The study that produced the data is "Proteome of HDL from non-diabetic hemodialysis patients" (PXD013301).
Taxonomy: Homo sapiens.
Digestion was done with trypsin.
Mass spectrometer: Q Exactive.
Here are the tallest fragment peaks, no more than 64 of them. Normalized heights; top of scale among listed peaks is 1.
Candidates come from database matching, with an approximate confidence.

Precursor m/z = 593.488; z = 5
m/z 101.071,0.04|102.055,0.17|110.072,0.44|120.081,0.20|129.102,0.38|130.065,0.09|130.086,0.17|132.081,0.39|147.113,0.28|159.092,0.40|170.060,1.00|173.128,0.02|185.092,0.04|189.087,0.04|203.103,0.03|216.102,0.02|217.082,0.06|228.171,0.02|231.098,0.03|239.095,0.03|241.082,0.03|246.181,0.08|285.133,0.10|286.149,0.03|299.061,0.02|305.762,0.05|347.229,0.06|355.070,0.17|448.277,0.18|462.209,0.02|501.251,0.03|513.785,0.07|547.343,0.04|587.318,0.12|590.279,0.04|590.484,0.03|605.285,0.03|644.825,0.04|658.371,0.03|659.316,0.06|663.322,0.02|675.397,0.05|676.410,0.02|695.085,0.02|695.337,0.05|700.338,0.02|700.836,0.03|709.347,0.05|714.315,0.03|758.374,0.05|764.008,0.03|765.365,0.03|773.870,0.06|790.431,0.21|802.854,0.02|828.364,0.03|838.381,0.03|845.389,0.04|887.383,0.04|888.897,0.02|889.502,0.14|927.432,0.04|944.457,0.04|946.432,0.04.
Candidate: WERPFEVKDTEEEDFHVDQVTTVK (0.99)
Formula: C132H195N33O45 | Calculated monoisotopic mass: 2962.3985 Da | Neutral mass: 2962.404 Da | Residues the ladder does not order: W1-E6, D9-T10
Fragment annotation: 101.071 = Imm-Q; 102.055 = Imm-E; 110.072 = Imm-H; 120.081 = Imm-F; 129.102 = y1-18; 130.086 = y1-17; 147.113 = y1; 159.092 = Imm-W; 185.092 = int TT-18; 189.087 = int DT-28; 203.103 = int TT; 217.082 = int DT; 228.171 = y2-18; 231.098 = int TE; 246.181 = y2; 285.133 = int FH; 286.149 = int ER; 347.229 = y3; 448.277 = y4; 513.785 = y9^2+; 547.343 = y5; 587.318 = y10^2+; 644.825 = b10^2+; 658.371 = y6-17; 675.397 = y6; 700.338 = b11-18^2+; 700.836 = b11-17^2+; 709.347 = b11^2+; 765.365 = y13-17^2+; 773.870 = b12^2+; 790.431 = y7; 828.364 = b6-17; 838.381 = b13^2+; 845.389 = b6; 887.383 = b14-17^2+; 889.502 = y8; 927.432 = b7-17; 944.457 = b7; 946.432 = y16^2+